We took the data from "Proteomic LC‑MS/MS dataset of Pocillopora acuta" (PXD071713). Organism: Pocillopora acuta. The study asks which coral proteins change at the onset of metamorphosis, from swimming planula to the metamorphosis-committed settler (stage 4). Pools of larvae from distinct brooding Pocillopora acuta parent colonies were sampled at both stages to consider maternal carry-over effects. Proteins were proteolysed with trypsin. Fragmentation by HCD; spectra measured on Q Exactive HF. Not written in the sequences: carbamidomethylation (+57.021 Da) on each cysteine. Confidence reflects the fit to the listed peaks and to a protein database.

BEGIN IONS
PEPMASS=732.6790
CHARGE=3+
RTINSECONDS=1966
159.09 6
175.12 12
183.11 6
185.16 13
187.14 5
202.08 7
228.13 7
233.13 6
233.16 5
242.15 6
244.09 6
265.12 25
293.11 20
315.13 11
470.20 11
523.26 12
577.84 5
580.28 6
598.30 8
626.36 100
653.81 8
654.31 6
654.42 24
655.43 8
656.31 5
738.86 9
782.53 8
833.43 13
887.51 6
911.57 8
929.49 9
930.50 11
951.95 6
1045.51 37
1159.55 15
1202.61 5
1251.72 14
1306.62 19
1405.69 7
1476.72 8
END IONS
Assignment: YEANEIAVFNPDTNKWER, probability 0.90
Chemical formula: C98H142N26O32
Calculated mass: 2195.0283 Da
Cleavages seen: 8 of 17
Measured neutral mass: 2195.015 Da
Residues whose order the peaks leave open: Y1-E2, A3-I6, P11-D12, T13-E17
Explained peaks:
m/z 159.09: imm. W
m/z 175.12: y1+
m/z 265.12: a2+
m/z 293.11: b2+
m/z 315.13: internal EAN
m/z 523.26: y8++
m/z 580.28: y9++
m/z 653.81: y10++
m/z 738.86: y12++
m/z 833.43: y6+
m/z 1045.51: y8+
m/z 1159.55: y9+
m/z 1306.62: y10+
m/z 1405.69: y11+
m/z 1476.72: y12+